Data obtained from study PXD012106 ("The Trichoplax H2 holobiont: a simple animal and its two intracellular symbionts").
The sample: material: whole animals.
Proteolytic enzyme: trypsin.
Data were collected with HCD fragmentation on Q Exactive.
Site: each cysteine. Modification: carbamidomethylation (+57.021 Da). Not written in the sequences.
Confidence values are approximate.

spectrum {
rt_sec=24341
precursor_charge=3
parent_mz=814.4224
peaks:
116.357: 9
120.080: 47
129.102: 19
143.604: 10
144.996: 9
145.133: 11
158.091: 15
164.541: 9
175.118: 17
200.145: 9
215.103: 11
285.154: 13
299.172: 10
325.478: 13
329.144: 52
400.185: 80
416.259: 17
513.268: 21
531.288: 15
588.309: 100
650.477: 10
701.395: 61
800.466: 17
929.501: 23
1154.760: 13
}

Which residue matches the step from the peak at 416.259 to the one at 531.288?
A gap of 115.029 fits aspartate (D), residue mass 115.027.

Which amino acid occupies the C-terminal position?
R (arginine).

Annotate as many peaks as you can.
y_1-NH3 at 158.091 | y_1 at 175.118 | b_2 at 215.103 | int. VNA at 285.154 | int. NAI at 299.172 | b_3 at 329.144 | b_4 at 400.185 | y_3 at 416.259 | b_5 at 513.268 | y_4 at 531.288 | y_5 at 588.309 | y_6 at 701.395 | y_7 at 800.466 | y_8 at 929.501

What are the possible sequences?
DVNAIVNAVSDSEVVEVIGDQLR
Confidence in the match: almost certain